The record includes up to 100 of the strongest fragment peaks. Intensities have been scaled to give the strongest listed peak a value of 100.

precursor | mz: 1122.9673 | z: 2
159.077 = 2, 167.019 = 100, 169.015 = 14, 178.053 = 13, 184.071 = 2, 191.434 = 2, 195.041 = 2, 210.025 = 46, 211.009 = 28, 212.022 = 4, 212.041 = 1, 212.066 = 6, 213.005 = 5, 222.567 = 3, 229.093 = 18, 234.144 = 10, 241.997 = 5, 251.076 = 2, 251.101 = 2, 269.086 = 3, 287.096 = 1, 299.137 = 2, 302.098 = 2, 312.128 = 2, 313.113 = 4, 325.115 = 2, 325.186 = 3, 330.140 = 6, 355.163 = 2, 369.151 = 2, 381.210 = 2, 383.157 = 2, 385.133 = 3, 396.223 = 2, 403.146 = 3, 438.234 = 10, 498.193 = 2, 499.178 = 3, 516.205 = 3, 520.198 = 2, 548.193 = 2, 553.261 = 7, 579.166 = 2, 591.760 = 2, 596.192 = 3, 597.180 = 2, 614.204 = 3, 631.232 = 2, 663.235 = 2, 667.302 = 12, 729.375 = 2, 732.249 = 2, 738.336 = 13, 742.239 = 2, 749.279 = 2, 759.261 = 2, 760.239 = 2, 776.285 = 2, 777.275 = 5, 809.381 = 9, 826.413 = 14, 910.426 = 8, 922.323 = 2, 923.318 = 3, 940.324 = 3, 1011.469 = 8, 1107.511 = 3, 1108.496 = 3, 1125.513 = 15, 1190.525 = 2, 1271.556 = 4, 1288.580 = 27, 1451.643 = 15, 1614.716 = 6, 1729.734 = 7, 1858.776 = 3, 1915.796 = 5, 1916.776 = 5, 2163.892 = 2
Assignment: NNTGEDYYYNTTAANDGFSK (99%)
Molecular formula: C96H133N25O38
Precursor error: -1.9 ppm
Bond coverage: 17 of 19
Order not shown by the fragments: S19-K20
Explained peaks: 159.077: int. TG, 212.066: b2-NH3, 229.093: b2, 234.144: y2, 287.096: int. NDG, 302.098: int. GED, 312.128: b3-H2O, 313.113: b3-NH3, 330.140: b3, 369.151: b4-H2O, 381.210: y3, 403.146: int. TGED, 438.234: y4, 498.193: b5-H2O, 499.178: b5-NH3, 516.205: b5, 553.261: y5, 614.204: b6-NH3, 631.232: b6, 667.302: y6, 738.336: y7, 776.285: b7-H2O, 777.275: b7-NH3, 809.381: y8, 910.426: y9, 940.324: b8-NH3, 1011.469: y10, 1107.511: y11-H2O, 1108.496: y11-NH3, 1125.513: y11, 1271.556: y12-NH3, 1288.580: y12, 1451.643: y13, 1614.716: y14, 1729.734: y15, 1858.776: y16, 1915.796: y17

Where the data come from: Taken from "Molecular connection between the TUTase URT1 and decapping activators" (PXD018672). In terms of species, the sample is from Arabidopsis thaliana. enzyme=trypsin.